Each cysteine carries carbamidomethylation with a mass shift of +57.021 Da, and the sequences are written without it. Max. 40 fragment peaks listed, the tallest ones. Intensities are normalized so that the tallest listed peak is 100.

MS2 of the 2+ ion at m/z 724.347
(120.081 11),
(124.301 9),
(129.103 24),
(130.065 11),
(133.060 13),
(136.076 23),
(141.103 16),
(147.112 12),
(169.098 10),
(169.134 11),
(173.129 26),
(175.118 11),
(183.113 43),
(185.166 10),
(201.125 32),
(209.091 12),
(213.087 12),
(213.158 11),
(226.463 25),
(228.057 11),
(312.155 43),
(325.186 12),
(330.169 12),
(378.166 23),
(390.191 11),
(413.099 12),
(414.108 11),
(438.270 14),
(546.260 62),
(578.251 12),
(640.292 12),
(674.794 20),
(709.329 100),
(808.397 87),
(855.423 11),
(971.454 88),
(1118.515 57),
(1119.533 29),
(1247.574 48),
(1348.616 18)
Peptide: VTEFYVYGQGER (99%)
PTMs: none
Formula: C66H94N16O21
Bonds covered: 8 of 11
Peak annotations:
(120.081 11) imm(F),
(124.301 9) ?,
(129.103 24) ?,
(130.065 11) ?,
(133.060 13) ?,
(136.076 23) imm(Y),
(141.103 16) ?,
(147.112 12) ?,
(169.098 10) ?,
(169.134 11) ?,
(173.129 26) a(2),
(175.118 11) y(1),
(183.113 43) b(2)-H2O,
(185.166 10) ?,
(201.125 32) b(2),
(209.091 12) ?,
(213.087 12) ?,
(213.158 11) ?,
(226.463 25) ?,
(228.057 11) ?,
(312.155 43) b(3)-H2O,
(325.186 12) ?,
(330.169 12) b(3),
(378.166 23) internal TEF,
(390.191 11) ?,
(413.099 12) ?,
(414.108 11) ?,
(438.270 14) ?,
(546.260 62) y(5),
(578.251 12) ?,
(640.292 12) b(5),
(674.794 20) ?,
(709.329 100) y(6),
(808.397 87) y(7),
(855.423 11) ?,
(971.454 88) y(8),
(1118.515 57) y(9),
(1119.533 29) ?,
(1247.574 48) y(10),
(1348.616 18) y(11)

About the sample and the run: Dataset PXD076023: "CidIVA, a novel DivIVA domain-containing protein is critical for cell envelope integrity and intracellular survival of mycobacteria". Proteins were cut into peptides with trypsin. Precursors were fragmented using HCD; instrument: orbitrap.